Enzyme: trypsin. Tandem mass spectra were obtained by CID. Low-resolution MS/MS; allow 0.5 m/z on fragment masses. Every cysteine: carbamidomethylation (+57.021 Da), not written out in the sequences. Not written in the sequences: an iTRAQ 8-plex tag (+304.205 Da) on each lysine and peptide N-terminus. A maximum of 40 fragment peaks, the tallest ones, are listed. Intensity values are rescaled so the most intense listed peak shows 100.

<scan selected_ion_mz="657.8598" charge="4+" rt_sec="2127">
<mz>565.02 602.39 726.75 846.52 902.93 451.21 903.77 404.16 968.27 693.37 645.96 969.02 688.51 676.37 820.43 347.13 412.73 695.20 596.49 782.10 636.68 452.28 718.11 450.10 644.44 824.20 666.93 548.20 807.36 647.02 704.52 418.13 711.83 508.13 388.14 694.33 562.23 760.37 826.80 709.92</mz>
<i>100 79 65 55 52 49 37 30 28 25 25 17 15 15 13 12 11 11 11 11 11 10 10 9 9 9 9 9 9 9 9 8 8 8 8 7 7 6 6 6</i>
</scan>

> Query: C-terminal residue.
Lysine (K).

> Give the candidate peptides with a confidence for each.
RLDVDTSTIEQELMQNK
Certainty: 99%

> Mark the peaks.
| m/z | ion |
|---|---|
| 565.02 | y2 |
| 846.52 | b12^2 |
| 902.93 | b13^2 |
| 451.21 | y1 |
| 693.37 | y3 |
| 676.37 | y3-17 |
| 347.13 | y3^2 |
| 412.73 | y4^2 |
| 782.10 | b11^2 |
| 718.11 | b10^2 |
| 644.44 | b9-18^2 |
| 824.20 | y4 |
| 548.20 | y2-17 |
| 807.36 | y4-17 |
| 694.33 | y3 13C |
| 709.92 | y9-18^2 |